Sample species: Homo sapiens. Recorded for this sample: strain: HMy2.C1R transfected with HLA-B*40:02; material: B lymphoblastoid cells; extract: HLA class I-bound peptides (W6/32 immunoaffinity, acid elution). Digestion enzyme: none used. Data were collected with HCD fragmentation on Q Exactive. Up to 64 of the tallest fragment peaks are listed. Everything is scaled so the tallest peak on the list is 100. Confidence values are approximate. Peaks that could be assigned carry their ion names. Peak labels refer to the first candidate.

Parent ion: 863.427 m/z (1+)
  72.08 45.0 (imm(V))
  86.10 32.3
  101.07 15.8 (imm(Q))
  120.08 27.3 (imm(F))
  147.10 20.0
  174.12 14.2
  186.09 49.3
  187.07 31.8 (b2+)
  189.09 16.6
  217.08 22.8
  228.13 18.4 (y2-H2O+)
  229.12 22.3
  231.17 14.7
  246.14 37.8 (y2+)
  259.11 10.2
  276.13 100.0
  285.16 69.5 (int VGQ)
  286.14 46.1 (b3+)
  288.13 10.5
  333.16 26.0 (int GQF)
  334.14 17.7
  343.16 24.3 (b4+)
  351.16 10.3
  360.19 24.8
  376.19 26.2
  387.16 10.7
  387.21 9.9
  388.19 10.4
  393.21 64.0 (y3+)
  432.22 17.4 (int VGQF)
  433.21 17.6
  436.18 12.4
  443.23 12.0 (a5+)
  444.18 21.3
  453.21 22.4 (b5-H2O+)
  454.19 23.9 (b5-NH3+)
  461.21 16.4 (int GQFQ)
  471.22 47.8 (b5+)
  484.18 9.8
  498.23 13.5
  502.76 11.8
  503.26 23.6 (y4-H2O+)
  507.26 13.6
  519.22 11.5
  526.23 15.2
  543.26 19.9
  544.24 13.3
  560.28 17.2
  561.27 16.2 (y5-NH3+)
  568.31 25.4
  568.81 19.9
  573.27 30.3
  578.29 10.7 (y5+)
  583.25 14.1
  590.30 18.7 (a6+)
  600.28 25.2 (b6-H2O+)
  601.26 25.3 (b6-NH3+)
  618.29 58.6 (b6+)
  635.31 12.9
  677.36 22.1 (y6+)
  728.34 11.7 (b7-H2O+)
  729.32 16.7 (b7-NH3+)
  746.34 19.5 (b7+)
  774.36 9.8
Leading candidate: GEVGQFQV
Match confidence: 0.99
Modified residues: none; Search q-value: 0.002; From protein: Filamin-A (FLNA, P21333); Position in protein: 1176-1183; Protein's organism: Homo sapiens; Observed mass: 862.420 Da